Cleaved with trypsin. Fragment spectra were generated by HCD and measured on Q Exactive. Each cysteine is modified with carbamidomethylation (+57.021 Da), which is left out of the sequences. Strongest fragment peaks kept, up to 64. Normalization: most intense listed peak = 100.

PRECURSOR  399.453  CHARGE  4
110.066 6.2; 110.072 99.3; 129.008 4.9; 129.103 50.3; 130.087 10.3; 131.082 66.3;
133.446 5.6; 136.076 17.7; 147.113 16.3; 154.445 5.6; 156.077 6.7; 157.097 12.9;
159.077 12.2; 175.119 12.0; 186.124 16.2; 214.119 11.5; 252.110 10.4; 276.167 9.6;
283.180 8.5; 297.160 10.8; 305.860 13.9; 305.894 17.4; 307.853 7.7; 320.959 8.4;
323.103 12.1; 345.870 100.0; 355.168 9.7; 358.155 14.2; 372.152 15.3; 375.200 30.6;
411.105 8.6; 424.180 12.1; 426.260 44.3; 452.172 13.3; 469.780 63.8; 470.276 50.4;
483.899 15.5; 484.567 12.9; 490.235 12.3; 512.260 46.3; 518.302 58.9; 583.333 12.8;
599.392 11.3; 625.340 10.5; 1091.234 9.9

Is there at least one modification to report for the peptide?
Negative.

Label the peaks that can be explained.
147.113 y1 +K, 131.082 y2++ +N, 375.200 y3 +N, 512.260 y4 +H, 625.340 y5 +I, 283.180 b3 +KPG, 129.103 y1-H2O, 130.087 y1-NH3, 452.172 PGCH internal, 110.072 Imm-H, 136.076 Imm-Y

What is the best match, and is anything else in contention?
  KPGCHQYVIHNNK - near certain, 99%